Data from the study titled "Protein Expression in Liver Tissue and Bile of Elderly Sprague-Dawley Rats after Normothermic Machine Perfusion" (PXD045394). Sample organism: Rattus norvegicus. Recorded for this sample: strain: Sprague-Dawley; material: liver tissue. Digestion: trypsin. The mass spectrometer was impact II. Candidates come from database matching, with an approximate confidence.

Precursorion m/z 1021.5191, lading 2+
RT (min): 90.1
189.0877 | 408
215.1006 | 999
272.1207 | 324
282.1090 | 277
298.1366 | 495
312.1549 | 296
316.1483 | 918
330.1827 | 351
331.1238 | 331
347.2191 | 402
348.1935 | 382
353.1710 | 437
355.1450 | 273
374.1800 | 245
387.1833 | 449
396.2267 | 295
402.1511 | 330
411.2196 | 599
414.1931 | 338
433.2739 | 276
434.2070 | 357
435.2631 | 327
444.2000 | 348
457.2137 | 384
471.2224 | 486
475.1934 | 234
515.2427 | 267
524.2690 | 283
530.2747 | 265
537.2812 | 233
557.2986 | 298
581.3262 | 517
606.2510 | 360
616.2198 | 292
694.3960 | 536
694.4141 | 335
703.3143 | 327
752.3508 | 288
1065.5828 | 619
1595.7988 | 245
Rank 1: VDTLGAGDTFNASVIFSLSK
Probability: 90%
Modified residues: none
Precursor mass error: -6.4 ppm
Matched intensity: 35%
Bond coverage: 6 of 19
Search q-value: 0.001
Neutral mass: 2041.024 Da
Termini: one end was not made by the enzyme
Peak annotations:
- b2, 215.1006
- b3-H2O, 298.1366
- b3, 316.1483
- int. DTLG, 387.1833
- b4-H2O, 411.2196
- b6, 557.2986
- y5, 581.3262
- y6, 694.4141
- y10, 1065.5828
- y16-H2O, 1595.7988